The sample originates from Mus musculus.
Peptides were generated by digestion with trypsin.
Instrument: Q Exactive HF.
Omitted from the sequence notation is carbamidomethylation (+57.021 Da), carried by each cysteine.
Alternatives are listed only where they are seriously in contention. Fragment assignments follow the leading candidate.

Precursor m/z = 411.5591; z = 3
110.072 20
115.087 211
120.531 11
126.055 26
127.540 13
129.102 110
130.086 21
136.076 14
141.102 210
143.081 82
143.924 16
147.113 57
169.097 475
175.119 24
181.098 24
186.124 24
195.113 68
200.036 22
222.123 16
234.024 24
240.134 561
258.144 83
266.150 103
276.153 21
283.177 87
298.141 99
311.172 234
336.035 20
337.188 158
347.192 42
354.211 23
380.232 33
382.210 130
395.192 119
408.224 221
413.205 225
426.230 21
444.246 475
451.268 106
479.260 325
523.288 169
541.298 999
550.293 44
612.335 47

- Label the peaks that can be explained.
  147.113: y1, 276.153: y2, 347.192: y3, 444.246: y4, 541.298: y5, 612.335: y6, 426.230: y9²⁺, 143.081: b2, 240.134: b3, 311.172: b4, 382.210: b5, 479.260: b6, 550.293: b7, 129.102: y1-H2O, 130.086: y1-NH3, 258.144: y2-H2O, 523.288: y5-H2O, 222.123: b3-H2O, 115.087: a2, 283.177: a4, 354.211: a5, 451.268: a6, 141.102: internal AP-CO, 169.097: internal AP, 195.113: internal PP, 266.150: internal APP, 298.141: internal PAE, 337.188: internal PAAP, 395.192: internal PPAE, 408.224: internal PAAPA

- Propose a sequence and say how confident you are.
  AAPAAPAAAPPAEK
ID confidence: 99%